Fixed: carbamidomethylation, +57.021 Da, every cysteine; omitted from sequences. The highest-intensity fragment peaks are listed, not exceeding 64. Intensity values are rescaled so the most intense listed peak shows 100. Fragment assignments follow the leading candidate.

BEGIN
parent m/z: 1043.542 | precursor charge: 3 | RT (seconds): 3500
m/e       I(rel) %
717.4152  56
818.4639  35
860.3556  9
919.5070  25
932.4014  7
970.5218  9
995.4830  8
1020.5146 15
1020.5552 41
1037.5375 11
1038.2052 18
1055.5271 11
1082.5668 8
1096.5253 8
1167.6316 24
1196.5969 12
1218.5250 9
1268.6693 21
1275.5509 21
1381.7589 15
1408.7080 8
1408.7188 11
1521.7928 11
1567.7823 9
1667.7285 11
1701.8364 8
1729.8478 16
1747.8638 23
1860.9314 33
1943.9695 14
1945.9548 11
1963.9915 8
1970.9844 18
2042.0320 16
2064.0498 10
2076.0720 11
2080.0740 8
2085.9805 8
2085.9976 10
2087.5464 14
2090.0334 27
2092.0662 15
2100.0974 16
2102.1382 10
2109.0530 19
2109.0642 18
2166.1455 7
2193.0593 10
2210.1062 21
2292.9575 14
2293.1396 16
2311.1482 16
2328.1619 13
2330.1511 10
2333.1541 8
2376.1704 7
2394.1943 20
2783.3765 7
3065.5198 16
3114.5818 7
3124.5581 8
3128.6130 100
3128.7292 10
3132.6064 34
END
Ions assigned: 717.4152 -> y_7 | 818.4639 -> y_8 | 919.5070 -> y_9 | 970.5218 -> b_9 | 1020.5552 -> y_10 | 1037.5375 -> parent-H2O^3 | 1167.6316 -> y_11 | 1268.6693 -> y_12 | 1381.7589 -> y_13 | 1567.7823 -> b_15-NH3 | 1729.8478 -> b_16-H2O | 1747.8638 -> b_16 | 1860.9314 -> b_17 | 1943.9695 -> b_18-H2O | 2109.0530 -> b_19 | 2193.0593 -> b_20-NH3 | 2210.1062 -> b_20 | 2293.1396 -> b_21-H2O | 2311.1482 -> b_21 | 2394.1943 -> b_22-H2O | 2783.3765 -> y_26-NH3 | 3128.6130 -> parent
Call: SKLDDAQIVNAVENSYLTFTTTPTATSLK
Certainty: 0.90
Chemical formula: C137H222N34O49 | Calculated monoisotopic mass: 3127.5925 Da | Explained intensity: 51% | Bond coverage: 8 of 28 | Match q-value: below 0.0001 | Species: Chryseobacterium nematophagum | Neutral mass: 3127.604 Da | Order not shown by the fragments: S1-V9, N10-Y16, P23-K29

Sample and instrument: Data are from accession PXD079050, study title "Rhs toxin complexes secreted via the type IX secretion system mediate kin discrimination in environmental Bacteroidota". Taxon: Chryseobacterium nematophagum. Digest: trypsin. The instrument was timsTOF HT.